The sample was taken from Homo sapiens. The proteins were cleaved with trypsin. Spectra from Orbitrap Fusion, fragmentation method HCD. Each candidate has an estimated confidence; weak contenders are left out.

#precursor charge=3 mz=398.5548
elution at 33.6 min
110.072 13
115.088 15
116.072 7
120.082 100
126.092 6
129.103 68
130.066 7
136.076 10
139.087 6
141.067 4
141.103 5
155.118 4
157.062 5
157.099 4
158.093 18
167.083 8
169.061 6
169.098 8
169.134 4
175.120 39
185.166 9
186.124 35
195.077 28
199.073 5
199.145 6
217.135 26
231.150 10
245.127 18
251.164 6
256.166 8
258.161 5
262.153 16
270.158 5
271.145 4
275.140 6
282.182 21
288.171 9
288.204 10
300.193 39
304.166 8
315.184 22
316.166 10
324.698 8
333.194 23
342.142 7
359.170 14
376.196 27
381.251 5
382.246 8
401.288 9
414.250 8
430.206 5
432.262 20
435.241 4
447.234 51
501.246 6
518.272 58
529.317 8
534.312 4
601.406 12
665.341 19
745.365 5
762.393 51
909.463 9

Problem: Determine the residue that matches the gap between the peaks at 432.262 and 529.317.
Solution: The gap equals 97.055 and corresponds to proline (P), which has a residue mass of 97.053.

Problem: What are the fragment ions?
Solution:
175.120  y1+
262.153  y2+
376.196  y3+
447.234  y4+
518.272  y5+
665.341  y6+
762.393  y7+
909.463  y8+
157.099  b2+
432.262  b4+
529.317  b5+
158.093  y1-NH3+
245.127  y2-NH3+
359.170  y3-NH3+
430.206  y4-NH3+
501.246  y5-NH3+
745.365  y7-NH3+
139.087  b2-H2O+
414.250  b4-H2O+
129.103  a2+
186.124  GK internal
316.166  PFA internal
333.194  GKF internal
120.082  imm F

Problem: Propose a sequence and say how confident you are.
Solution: VGKFPFAANSR
Estimated probability: 99%
Other contenders: none close